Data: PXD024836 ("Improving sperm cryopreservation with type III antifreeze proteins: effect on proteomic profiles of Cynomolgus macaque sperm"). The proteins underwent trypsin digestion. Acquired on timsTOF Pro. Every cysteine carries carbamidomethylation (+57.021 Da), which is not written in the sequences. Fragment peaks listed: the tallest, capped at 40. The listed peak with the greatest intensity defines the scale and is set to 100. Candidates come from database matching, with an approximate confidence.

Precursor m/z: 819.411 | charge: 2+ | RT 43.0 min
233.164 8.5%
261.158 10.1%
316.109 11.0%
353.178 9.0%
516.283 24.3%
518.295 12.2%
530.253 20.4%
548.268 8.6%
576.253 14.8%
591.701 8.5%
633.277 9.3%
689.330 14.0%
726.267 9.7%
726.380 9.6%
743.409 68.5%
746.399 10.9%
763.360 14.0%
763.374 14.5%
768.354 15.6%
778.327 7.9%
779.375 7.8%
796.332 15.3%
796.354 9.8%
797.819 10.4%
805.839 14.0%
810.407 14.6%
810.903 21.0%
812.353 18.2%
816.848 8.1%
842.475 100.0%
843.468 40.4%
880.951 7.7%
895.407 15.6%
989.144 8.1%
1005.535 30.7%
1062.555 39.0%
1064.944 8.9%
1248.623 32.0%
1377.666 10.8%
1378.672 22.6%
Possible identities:
- IFEGEGYVNLNQVR 99%
PTMs: none | Calculated mass: 1636.8209 Da | Matched intensity: 62% | Backbone bonds with an ion: 7 of 13 | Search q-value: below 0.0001 | Observed mass: 1636.807 Da
Peak assignments: 233.164 a(2); 261.158 b(2); 316.109 int. EGE; 516.283 y(4); 548.268 a(5); 576.253 b(5); 633.277 b(6); 689.330 y(12)²⁺; 726.380 y(6)-NH3; 743.409 y(6); 778.327 b(7)-H2O; 796.354 b(7); 810.407 precursor-H2O²⁺; 810.903 precursor-NH3²⁺; 842.475 y(7); 895.407 b(8); 1005.535 y(8); 1062.555 y(9); 1248.623 y(11); 1377.666 y(12)